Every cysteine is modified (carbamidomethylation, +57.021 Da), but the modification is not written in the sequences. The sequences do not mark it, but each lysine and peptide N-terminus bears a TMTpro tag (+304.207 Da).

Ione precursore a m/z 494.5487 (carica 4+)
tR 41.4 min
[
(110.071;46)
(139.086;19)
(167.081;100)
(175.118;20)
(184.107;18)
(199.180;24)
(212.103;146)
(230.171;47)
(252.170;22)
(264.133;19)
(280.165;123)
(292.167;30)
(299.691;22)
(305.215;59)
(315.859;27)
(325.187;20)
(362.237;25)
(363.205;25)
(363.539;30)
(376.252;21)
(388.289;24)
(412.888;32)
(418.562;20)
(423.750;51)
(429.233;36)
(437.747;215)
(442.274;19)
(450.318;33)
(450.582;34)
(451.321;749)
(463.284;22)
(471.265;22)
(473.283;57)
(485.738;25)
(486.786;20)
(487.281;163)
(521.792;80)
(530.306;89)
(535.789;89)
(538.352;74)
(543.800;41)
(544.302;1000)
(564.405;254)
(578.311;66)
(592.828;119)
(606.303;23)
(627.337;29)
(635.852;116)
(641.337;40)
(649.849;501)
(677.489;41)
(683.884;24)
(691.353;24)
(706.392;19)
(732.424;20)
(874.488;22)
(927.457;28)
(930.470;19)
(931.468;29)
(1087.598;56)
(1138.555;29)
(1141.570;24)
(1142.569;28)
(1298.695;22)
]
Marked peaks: 544.302: b6²⁺ | 451.321: y1 | 649.849: b8²⁺ | 564.405: y2 | 437.747: b4²⁺ | 487.281: b5²⁺ | 212.103: int. NP | 592.828: b7²⁺ | 535.789: b6-NH3²⁺ | 305.215: tag ion | 1087.598: b6 | 110.071: immonium H | 677.489: y3 | 641.337: b8-NH3²⁺ | 429.233: b4-NH3²⁺ | 292.167: b4³⁺ | 363.539: b6³⁺ M+1 | 363.205: b6³⁺ | 471.265: b9³⁺ | 1298.695: b8 | 299.691: b2²⁺ | 874.488: b4 | 325.187: b5³⁺ | 442.274: b1 | 706.392: b9²⁺ | 184.107: int. NP-CO
Candidate: HRFEVNPNLIK, very strong
PTMs: only the fixed ones
Explained intensity: 71%
Bonds covered: 9 of 10
Protein: CTP synthase 2 (CTPS2, Q9NRF8)
Residues: 480-490
Neutral mass: 1974.166 Da
Residues the ladder does not order: F3-E4

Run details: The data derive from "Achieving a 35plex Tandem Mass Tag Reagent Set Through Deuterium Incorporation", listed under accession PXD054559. Species of origin: Homo sapiens. Sample conditions: material: cells. Digestion of the proteins employed trypsin. The spectra were recorded with HCD fragmentation.